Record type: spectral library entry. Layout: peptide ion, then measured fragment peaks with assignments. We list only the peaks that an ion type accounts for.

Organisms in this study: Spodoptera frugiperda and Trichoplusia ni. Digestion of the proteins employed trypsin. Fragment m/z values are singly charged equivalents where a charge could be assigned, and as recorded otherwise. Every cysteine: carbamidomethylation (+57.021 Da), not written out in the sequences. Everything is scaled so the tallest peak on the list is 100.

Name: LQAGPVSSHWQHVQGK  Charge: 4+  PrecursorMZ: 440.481
127.0869	14	GP-CO internal
129.0656	4	AG internal
129.1020	10	y1-H2O
147.1133	7	y1
155.0822	24	GP internal
159.0916	7	imm. W
169.1342	18	PV-CO internal
172.1080	6	QA-CO internal
186.1243	3	y2-H2O
197.1272	5	PV internal
200.1029	2	QA internal
204.1354	12	y2
225.1235	11	b2-NH3
242.1503	19	b2
312.1307	3	SSH internal
314.1830	9	y3-H2O
315.1688	9	y3-NH3
332.1919	15	y3
370.2089	3	b4
431.2618	10	y4
501.7538	3	y8-NH3^2
568.3220	13	y5
638.3168	3	y11-NH3^2
679.3483	6	y6-NH3
696.3833	10	y6
882.4606	27	y7
1019.5177	26	y8
1106.5500	12	y9
1193.5829	100	y10
1292.6494	52	y11
1389.7028	70	y12
1446.7271	27	y13
1627.8105	14	y15-H2O
Est. probability: 0.99